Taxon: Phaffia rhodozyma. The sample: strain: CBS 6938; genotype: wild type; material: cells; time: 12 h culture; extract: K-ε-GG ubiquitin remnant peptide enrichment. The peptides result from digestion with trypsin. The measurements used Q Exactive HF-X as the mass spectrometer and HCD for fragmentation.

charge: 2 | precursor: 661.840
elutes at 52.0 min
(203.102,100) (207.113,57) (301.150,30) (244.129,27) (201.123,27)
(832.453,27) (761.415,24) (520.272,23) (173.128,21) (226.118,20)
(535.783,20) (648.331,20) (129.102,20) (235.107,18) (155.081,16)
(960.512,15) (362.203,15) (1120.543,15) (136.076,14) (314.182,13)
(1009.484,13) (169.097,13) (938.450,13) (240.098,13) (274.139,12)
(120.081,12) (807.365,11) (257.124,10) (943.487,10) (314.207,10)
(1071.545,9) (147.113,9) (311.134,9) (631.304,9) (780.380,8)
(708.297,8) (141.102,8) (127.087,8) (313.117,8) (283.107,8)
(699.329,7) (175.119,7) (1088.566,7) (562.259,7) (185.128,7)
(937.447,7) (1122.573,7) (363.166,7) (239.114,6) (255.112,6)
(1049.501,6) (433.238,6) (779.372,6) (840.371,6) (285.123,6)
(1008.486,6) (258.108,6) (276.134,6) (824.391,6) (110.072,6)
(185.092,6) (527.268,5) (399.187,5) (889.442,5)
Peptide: SFQQALQSASQK (99%)
PTMs: none | Chemical formula: C56H91N17O20 | Theoretical neutral mass: 1321.6626 Da | Intensity explained: 36% | Backbone bonds with an ion: 9 of 11 | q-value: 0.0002 | Protein: BAG domain (A0A0F7SIK6) | Stretches of unproven order: S1-F2, S10-Q11
Ions assigned: imm. F 120.081, y(1)-H2O 129.102, y(1) 147.113, a(2) 207.113, b(2) 235.107, y(3) 362.203, b(3) 363.166, y(4) 433.238, y(5) 520.272, y(10)-H2O(2+) 535.783, b(5) 562.259, y(6)-NH3 631.304, y(6) 648.331, y(7) 761.415, y(8) 832.453, y(9)-NH3 943.487, y(9) 960.512, y(10)-NH3 1071.545, y(10) 1088.566